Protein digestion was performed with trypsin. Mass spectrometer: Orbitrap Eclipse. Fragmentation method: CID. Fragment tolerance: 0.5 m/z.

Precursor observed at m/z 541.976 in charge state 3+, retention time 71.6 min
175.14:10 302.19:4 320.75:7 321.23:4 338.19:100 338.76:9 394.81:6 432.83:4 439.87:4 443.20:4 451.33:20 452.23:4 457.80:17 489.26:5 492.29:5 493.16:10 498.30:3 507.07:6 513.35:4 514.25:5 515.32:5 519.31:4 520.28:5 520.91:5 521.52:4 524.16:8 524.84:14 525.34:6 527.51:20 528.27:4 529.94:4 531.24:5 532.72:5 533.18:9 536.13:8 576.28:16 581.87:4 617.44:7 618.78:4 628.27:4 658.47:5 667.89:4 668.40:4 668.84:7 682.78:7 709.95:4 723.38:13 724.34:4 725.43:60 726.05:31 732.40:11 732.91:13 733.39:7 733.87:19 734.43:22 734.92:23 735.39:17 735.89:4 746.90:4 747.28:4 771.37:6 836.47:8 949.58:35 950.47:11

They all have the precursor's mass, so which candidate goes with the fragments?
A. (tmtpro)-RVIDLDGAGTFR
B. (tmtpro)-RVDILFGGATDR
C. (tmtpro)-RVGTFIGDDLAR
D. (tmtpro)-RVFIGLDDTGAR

B. Series b and y, matched ions: 8 for A, 15 for B, 7 for C and 6 for D.

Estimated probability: 0.99
Fragment assignments:
* 175.14 = y1
* 338.19 = b3²⁺
* 394.81 = b4²⁺
* 451.33 = b5²⁺
* 519.31 = y5
* 524.84 = b6²⁺
* 533.18 = y10²⁺
* 536.13 = precursor-H2O³⁺
* 576.28 = y6
* 581.87 = b8²⁺
* 617.44 = b9²⁺
* 658.47 = b3-NH3
* 667.89 = b10²⁺
* 723.38 = y7
* 724.34 = y7 isotope
* 725.43 = b11²⁺
* 836.47 = y8
* 949.58 = y9
* 950.47 = y9 isotope